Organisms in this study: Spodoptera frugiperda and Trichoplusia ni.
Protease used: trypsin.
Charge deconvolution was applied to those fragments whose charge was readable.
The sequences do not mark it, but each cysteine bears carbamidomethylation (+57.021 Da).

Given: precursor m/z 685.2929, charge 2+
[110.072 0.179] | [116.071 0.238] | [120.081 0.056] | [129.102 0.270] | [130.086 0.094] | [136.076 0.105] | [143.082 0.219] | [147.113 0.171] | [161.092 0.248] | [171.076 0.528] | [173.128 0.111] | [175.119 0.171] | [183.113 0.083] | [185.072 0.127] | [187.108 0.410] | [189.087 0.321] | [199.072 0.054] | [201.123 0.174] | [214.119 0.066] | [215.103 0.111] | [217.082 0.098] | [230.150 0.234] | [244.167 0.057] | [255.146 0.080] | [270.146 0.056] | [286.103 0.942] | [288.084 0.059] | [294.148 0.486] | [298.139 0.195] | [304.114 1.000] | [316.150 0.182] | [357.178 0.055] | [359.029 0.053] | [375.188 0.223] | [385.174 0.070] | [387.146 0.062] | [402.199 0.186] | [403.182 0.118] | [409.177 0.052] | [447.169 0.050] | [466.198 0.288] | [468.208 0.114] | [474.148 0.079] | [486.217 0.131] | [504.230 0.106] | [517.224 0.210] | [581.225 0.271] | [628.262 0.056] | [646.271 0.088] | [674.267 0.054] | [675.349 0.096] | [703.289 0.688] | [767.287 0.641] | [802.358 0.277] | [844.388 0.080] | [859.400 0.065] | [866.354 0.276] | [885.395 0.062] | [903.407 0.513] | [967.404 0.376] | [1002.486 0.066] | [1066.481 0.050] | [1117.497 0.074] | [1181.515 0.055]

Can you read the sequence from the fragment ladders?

The neutral mass of the precursor (m/z 685.2929, 2+) is 1368.571 Da.

Reading the y ions from the C-terminus, with water plus a proton (19.018) as the start:
y1 147.113: +128.095 = K
y2 294.148: +147.035 = M(+15.99)
y3 409.177: +115.029 = D
y4 466.198: +57.021 = G
y5 581.225: +115.027 = D
y(n) 767.287: +186.062 = a gap that may be W, or A + D, or E + G (this step gives no order)
y(n) 866.354: +99.067 = V
y(n) 967.404: +101.050 = T
y(n) 1066.481: +99.077 = V
Intact peptide (MH+) less the final y ion: 303.10 = an unread stretch

b ladder, read from the N-terminal end, beginning with a proton (1.007):
b2 189.087: +188.080 = a gap that may be G + M, or S + T (this step gives no order)
b3 304.114: +115.027 = D
b4 403.182: +99.068 = V
b5 504.230: +101.048 = T

Putting the steps together: [188.080]DVTV[186.062]DGDM(ox)K. This is not a full sequence.

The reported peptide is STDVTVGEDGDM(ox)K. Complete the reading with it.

- ST: calculated 188.080, observed 188.080
- GE: calculated 186.064, observed 186.062
The whole peptide comes to 1368.571 Da, against 1368.571 measured.

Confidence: 99%
Marked peaks: y1-H2O = 129.102, y1-NH3 = 130.086, y1 = 147.113, a2 = 161.092, b2-H2O = 171.076, int. VT-CO = 173.128, int. VT-H2O = 183.113, int. DV-CO = 187.108, b2 = 189.087, int. TD-H2O = 199.072, int. VT = 201.123, int. DV = 215.103, int. TD = 217.082, y2-CH4SO = 230.150, b3-H2O = 286.103, int. DGD = 288.084, y2 = 294.148, int. TDV-H2O = 298.139, b3 = 304.114, int. TDV = 316.150, a4 = 375.188, b4-H2O = 385.174, y4-CH4SO = 402.199, b4 = 403.182, y3 = 409.177, y4 = 466.198, b5-H2O = 486.217, b5 = 504.230, y5-CH4SO = 517.224, y5 = 581.225, y6-CH4SO = 646.271, y7-CH4SO = 703.289, y7 = 767.287, y8-CH4SO = 802.358, y8 = 866.354, y9-CH4SO = 903.407, y9 = 967.404, y10 = 1066.481, y11-CH4SO = 1117.497